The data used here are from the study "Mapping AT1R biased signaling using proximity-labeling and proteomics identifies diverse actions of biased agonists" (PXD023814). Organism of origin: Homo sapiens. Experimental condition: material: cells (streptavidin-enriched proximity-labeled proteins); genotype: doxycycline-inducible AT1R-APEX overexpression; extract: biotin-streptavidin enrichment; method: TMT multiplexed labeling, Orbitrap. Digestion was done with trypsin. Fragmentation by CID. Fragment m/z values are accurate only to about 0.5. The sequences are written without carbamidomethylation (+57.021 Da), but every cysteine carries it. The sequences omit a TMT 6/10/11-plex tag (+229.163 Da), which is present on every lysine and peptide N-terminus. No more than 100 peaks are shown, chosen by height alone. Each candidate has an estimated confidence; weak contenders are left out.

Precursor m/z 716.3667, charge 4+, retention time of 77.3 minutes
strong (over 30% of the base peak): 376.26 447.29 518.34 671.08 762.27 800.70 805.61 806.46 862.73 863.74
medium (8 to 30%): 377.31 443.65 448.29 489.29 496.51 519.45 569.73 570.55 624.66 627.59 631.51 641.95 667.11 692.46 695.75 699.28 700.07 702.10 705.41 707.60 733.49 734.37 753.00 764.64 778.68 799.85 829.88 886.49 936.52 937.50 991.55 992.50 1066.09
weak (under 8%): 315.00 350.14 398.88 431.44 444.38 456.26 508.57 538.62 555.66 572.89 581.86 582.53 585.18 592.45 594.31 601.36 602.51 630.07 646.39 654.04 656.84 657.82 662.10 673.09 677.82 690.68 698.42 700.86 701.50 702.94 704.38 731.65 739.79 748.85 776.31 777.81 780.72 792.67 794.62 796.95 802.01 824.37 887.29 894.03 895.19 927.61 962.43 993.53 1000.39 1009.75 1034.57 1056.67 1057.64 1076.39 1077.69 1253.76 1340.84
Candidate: ILAGDYEFDSPYWDDISQAAK
Confidence: 0.90
Modified residues: only the fixed ones
Molecular formula: C126[13C]8H194N26[15N]2O41
Mass error: +7.4 ppm
Intensity explained: 47%
Protein: CaM kinase-like vesicle-associated protein (CAMKV, Q8NCB2)
Residues: 240-260
Neutral mass: 2861.438 Da
Fragment matches: [(376.26, "y1"), (447.29, "y2"), (518.34, "y3"), (646.39, "y4"), (733.49, "y5"), (762.27, "y11++"), (805.61, "y12++"), (862.73, "y13++"), (936.52, "y14++"), (456.26, "b2"), (699.28, "b5"), (991.55, "b7"), (496.51, "b7++"), (1253.76, "b9"), (671.08, "b10++"), (800.70, "b12++"), (894.03, "b13++"), (753.00, "y11-H2O++"), (377.31, "y1 isotope"), (448.29, "y2 isotope"), (519.45, "y3 isotope"), (992.50, "b7 isotope")]